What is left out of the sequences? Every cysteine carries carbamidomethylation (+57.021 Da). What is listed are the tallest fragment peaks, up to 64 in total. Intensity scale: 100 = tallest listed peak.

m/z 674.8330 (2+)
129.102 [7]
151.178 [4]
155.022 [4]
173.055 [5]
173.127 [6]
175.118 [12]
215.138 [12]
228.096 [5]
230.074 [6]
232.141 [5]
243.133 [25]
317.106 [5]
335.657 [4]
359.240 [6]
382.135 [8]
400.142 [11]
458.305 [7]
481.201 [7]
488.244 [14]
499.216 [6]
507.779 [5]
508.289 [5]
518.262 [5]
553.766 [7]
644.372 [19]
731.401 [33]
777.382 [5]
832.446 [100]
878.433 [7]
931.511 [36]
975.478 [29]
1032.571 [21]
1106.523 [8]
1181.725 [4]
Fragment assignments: 175.12 (y1 +R); 359.24 (y3 +IA); 458.31 (y4 +V); 644.37 (y6 +GE); 731.40 (y7 +S); 832.45 (y8 +T); 931.51 (y9 +V); 1032.57 (y10 +T); 173.06 (b2 +GD); 230.07 (b3 +G); 317.11 (b4 +S); 507.78 (y10-H2O^2+); 400.14 (b5-H2O); 499.22 (b6-H2O)
Candidate: GDGSTVTSGEVIAR
Est. probability: 90%
Alternatives: none
Modified residues: none; Precursor error: -8.6 ppm; Share of listed intensity explained: 62%; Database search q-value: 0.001; Precursor neutral mass: 1347.651 Da

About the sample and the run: Digested with trypsin. The spectra come from Orbitrap Exploris 480, and fragmentation was by HCD.